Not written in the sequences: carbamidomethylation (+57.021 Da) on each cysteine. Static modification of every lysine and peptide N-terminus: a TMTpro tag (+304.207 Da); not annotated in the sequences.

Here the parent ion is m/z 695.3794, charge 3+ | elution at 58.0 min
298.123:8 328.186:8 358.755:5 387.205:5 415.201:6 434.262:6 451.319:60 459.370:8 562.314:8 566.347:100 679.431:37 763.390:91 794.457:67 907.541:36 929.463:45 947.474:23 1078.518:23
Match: EQSNPSMVLDIDK (0.99)
PTMs: only the fixed ones | Theoretical neutral mass: 2083.1117 Da | Error: +2.3 ppm | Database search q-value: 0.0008 | Protein's organism: Homo sapiens | Measured neutral mass: 2083.116 Da | Residues the ladder does not order: E1-Q2, S3-N4, P5-S6
Assigned peaks:
- 566.347: y2
- 763.390: b4
- 794.457: y4
- 451.319: y1
- 929.463: b6-H2O
- 679.431: y3
- 907.541: y5
- 947.474: b6
- 1078.518: b7
- 562.314: b2
- 328.186: internal VLD
- 415.201: internal PSMV

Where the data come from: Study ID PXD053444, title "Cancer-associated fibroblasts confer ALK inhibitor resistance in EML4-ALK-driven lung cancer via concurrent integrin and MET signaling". Source species: Homo sapiens. Experimental condition: run type: fraction series; extract: whole proteome (no phospho-enrichment); tmt channels: vehicle (DMSO) or ALK inhibitor (AL1), monoculture or coculture with fibroblasts, 4 replicates each; fraction: 11. The peptides result from digestion with trypsin. Acquired on Q Exactive.